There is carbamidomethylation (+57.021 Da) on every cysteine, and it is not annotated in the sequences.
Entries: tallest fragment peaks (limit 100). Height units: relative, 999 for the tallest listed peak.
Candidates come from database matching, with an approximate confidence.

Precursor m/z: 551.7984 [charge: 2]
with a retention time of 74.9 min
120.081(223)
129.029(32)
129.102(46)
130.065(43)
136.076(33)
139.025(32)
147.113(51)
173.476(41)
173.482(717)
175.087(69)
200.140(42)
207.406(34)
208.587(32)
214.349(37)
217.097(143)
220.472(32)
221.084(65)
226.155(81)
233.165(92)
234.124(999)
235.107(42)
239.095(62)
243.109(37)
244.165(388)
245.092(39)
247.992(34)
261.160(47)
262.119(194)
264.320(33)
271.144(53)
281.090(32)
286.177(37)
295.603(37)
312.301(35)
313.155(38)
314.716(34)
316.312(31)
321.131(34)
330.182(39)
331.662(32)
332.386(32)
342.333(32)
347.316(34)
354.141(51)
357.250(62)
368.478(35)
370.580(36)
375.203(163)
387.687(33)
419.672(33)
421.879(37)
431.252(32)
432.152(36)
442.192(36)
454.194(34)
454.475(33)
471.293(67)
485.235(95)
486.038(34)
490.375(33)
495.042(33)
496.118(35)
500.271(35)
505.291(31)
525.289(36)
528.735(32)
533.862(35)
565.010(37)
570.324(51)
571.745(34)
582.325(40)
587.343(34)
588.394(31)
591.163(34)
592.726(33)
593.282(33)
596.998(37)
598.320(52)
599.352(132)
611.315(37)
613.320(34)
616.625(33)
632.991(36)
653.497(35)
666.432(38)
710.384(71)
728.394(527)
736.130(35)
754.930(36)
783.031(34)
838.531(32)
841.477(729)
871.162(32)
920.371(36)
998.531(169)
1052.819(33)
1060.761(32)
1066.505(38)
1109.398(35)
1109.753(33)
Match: NFLEQNLPK
Match probability: 0.99
Error: +0.4 ppm
Explained intensity: 51%
Bond coverage: 7 of 8
Protein match: Nucleolar protein 56 (CHLRE_12g525200v5, A0A2K3D4E7)
Location: 77-85
Taxon: Chlamydomonas reinhardtii
Observed mass: 1101.582 Da
Peaks accounted for:
147.113: y1
244.165: y2
357.250: y3
471.293: y4
599.352: y5
728.394: y6
841.477: y7
262.119: b2
375.203: b3
129.102: y1-18
226.155: y2-18
582.325: y5-17
710.384: y6-18
245.092: b2-17
234.124: a2
233.165: int(FL-28)
243.109: int(QN)
261.160: int(FL)
485.235: int(LEQN)
120.081: immonium F

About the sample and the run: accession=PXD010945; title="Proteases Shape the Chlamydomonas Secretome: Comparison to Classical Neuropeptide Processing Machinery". Sample source (organism): Chlamydomonas reinhardtii. Sample details: material: soluble secretome of mating gametes; extract: SDS-PAGE gel slice, tryptic digest. Protein cleavage by trypsin. Setup: Orbitrap Fusion, HCD.